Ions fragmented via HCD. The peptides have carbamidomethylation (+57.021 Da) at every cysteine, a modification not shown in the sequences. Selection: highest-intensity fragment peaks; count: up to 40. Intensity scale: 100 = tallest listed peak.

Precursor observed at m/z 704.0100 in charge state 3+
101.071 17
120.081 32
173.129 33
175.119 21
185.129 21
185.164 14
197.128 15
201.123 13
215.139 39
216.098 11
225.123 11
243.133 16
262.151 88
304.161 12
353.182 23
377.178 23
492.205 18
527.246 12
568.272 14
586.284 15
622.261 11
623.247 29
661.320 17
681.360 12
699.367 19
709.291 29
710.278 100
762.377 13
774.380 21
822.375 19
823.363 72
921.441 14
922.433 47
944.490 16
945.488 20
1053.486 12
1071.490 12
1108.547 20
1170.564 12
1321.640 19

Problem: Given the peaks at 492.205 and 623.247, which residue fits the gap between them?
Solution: A gap of 131.042 fits methionine (M), residue mass 131.040.

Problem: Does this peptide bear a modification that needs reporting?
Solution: Yes, it has deamidation on N17.

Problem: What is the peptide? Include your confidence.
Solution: ELQSQISDTSVVLSMDN[+0.9840]SR
Posterior probability: 0.90
Next best: none close

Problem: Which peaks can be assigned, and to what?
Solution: immonium Q 101.071 | internal-IS-CO 173.129 | y1 175.119 | internal-IS 201.123 | a2 215.139 | internal-QS 216.098 | b2-H2O 225.123 | b2 243.133 | y2 262.151 | b3-H2O 353.182 | y3 377.178 | y4 492.205 | b5-H2O 568.272 | b5 586.284 | y5 623.247 | b6-H2O 681.360 | b6 699.367 | y6 710.278 | y7 823.363 | y8 922.433 | b10-H2O 1071.490 | b11-H2O 1170.564